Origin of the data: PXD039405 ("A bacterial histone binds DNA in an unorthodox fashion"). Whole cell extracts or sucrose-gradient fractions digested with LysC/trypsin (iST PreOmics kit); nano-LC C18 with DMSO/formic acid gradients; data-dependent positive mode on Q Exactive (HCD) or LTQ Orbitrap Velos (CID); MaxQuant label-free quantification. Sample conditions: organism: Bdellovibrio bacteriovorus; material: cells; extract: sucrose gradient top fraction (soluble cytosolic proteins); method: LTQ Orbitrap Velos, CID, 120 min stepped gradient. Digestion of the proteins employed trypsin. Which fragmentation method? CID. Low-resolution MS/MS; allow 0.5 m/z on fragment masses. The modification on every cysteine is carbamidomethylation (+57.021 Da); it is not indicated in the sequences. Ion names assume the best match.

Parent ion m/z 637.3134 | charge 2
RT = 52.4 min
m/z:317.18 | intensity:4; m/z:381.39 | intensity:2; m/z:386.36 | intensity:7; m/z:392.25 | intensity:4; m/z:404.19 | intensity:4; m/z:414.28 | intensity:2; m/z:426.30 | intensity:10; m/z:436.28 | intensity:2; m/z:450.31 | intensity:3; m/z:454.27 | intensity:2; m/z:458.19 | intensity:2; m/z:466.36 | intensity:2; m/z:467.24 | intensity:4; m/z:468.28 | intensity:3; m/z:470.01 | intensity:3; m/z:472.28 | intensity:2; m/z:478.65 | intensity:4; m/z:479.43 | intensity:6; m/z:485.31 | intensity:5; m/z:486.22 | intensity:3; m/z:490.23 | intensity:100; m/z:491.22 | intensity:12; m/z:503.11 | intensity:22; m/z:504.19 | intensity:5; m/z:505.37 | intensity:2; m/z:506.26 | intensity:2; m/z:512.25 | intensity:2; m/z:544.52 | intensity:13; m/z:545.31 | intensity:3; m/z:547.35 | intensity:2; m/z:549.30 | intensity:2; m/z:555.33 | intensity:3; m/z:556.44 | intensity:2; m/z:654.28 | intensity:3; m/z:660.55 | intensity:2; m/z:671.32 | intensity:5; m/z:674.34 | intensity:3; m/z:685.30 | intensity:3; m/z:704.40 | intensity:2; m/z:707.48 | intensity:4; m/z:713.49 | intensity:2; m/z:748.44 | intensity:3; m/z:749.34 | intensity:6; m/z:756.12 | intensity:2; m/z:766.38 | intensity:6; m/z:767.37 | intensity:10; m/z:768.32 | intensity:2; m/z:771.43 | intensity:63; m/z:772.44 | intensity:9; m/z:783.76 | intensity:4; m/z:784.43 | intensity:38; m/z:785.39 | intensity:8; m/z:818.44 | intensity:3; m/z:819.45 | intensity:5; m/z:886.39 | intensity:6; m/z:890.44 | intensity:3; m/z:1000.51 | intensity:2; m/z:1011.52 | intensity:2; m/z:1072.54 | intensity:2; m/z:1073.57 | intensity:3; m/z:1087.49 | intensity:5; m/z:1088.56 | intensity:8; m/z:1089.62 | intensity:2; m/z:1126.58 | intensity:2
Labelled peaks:
472.28: y4-H2O
490.23: y4
491.22: y4 iso1
503.11: b5
504.19: b5 iso1
544.52: y10^2
654.28: b7-NH3
671.32: b7
674.34: y6
766.38: b8-H2O
767.37: b8-NH3
768.32: b8-NH3 iso1
771.43: y7
772.44: y7 iso1
784.43: b8
785.39: b8 iso1
886.39: y8
1000.51: y9
1087.49: y10
Likeliest peptide: VSSNDPALPAM(ox)R
Match probability: 0.99
Also possible: nothing close
Mods: oxidation on M11
Formula: C52H88N16O19S
Calculated monoisotopic mass: 1272.6132 Da
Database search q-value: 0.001
Protein: Uncharacterized protein (B9G79_04905, A0A1Z3N663)
Protein positions: 790-801
Residues whose order the peaks leave open: V1-S2, P9-R12